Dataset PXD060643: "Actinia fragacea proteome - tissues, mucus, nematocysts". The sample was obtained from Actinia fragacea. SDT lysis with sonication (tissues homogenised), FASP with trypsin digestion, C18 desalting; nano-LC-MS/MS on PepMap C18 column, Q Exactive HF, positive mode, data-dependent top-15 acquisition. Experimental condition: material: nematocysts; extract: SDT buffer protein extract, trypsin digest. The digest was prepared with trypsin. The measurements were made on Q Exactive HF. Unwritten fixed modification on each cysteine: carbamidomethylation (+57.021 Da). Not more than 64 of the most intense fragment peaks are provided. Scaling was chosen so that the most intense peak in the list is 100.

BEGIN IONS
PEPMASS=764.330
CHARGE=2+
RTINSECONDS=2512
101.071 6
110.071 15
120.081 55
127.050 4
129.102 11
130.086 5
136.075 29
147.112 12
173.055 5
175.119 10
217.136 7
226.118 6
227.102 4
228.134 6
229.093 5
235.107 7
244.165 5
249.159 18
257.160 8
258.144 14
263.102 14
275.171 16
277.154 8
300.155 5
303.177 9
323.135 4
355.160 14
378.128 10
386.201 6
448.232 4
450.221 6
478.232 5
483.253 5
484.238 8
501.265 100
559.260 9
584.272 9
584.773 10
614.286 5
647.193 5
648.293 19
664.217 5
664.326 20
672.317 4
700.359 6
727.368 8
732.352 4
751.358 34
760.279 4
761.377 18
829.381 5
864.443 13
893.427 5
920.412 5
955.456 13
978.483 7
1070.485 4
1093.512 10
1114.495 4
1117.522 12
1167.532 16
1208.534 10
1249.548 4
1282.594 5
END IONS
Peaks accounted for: immonium Q 101.071; immonium F 120.081; y1-H2O 129.102; y1-NH3 130.086; immonium Y 136.075; y1 147.112; b2 173.055; int. PE 227.102; int. NL 228.134; int. DF-CO 235.107; y2-H2O 257.160; y2-NH3 258.144; int. DF 263.102; y2 275.171; int. PEQ 355.160; int. DFD 378.128; y3-H2O 386.201; y4-H2O 483.253; y4-NH3 484.238; y4 501.265; b6-NH3 647.193; b6 664.217; y5 664.326; y6 751.358; b7-NH3 760.279; y7 864.443; y8 978.483; y9 1093.512; y10 1208.534
Best match: GDFDDNLSYPEQK
How sure: 0.90
Not ruled out: none found
Mods: none; Monoisotopic mass: 1526.6525 Da; Cleavages seen: 10 of 12; Observed mass: 1526.645 Da; Order not fixed by the main ion series: G1-D2, P10-E11
Probably co-isolated: YLNNKFDLNPDGHLSEEQR, 3+, precursor 763.70. Ions: y1 175.119; b2 277.154; y2 303.177; y5 648.293; y6 761.377; y8 955.456; y9 1070.485; y10 1167.532